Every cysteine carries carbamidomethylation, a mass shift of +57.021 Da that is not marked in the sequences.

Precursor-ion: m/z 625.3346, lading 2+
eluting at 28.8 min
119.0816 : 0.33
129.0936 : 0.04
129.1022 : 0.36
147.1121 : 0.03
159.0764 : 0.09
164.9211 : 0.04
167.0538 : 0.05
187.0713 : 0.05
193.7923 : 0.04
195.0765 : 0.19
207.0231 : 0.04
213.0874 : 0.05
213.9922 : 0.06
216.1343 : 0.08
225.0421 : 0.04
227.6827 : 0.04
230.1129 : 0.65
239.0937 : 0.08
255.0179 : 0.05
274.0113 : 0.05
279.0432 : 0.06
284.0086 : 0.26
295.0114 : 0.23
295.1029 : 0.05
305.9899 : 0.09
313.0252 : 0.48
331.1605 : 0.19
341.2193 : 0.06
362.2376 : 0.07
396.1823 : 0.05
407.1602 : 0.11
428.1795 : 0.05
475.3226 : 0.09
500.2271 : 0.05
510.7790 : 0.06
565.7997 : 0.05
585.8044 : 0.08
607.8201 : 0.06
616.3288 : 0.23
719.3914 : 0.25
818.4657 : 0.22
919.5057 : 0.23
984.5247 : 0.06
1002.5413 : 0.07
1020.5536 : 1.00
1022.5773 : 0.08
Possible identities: {"TQTTVEDLSKK": 0.99}
PTMs: none
Elemental formula: C52H92N14O21
Calculated monoisotopic mass: 1248.6561 Da
Mass error: -1.2 ppm
From protein: Glycerol kinase 2 (GK2, Q14410)
Residues: 119-129
Protein's organism: Homo sapiens
Measured neutral mass: 1248.655 Da
Fragment ions: 129.1022: y1-H2O; 147.1121: y1; 213.0874: b2-NH3; 216.1343: internal SK; 230.1129: b2; 331.1605: b3; 362.2376: y3; 475.3226: y4; 510.7790: y9^2; 565.7997: y10-H2O^2; 616.3288: precursor-H2O^2; 719.3914: y6; 818.4657: y7; 919.5057: y8; 1002.5413: y9-H2O; 1020.5536: y9

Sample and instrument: Sample: Homo sapiens. Cleaved with trypsin. Frag. method: HCD.